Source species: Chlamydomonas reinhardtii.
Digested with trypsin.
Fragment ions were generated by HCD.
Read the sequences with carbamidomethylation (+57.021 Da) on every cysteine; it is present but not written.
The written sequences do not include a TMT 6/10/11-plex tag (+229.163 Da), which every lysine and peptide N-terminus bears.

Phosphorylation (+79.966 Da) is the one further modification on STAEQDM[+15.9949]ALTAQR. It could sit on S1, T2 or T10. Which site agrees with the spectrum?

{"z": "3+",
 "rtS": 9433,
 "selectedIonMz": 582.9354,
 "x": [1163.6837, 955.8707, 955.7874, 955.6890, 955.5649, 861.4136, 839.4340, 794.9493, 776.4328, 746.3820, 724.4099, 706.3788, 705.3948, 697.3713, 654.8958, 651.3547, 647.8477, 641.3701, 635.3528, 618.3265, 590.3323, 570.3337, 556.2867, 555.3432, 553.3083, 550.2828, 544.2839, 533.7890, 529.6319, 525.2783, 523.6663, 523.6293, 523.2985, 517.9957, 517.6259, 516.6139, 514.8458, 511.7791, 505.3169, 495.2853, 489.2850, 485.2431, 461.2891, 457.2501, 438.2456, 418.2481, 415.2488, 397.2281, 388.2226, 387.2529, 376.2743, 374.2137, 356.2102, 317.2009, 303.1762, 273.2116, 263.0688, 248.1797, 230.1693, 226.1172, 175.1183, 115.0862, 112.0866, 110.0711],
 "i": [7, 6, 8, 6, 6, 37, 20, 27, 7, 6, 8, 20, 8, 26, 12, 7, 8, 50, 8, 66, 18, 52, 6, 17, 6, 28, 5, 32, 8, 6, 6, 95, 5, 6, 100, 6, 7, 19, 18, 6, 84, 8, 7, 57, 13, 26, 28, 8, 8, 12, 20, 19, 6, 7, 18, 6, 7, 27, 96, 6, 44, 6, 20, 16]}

Localization to T10 is in line with b3 at 489.2850, b4 at 618.3265 and b6 at 861.4136; localization to T2 is not. Ion(s) b3 at 489.2850, b4 at 618.3265 and b6 at 861.4136: match for T10, no match for S1. T10 is the modified position, so the peptide reads STAEQDM[+15.9949]ALT[+79.9663]AQR.

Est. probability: 0.99
Matched peaks: y1 at 175.1183, y2 at 303.1762, y3 at 374.2137, b1 at 317.2009, b2 at 418.2481, b3 at 489.2850, b4 at 618.3265, b5 at 746.3820, b6 at 861.4136, y4-H3PO4 at 457.2501, y5-H3PO4 at 570.3337, y6-H3PO4 at 641.3701, a3 at 461.2891, a4 at 590.3323, imm(R-NH3) at 112.0866, tag ion at 230.1693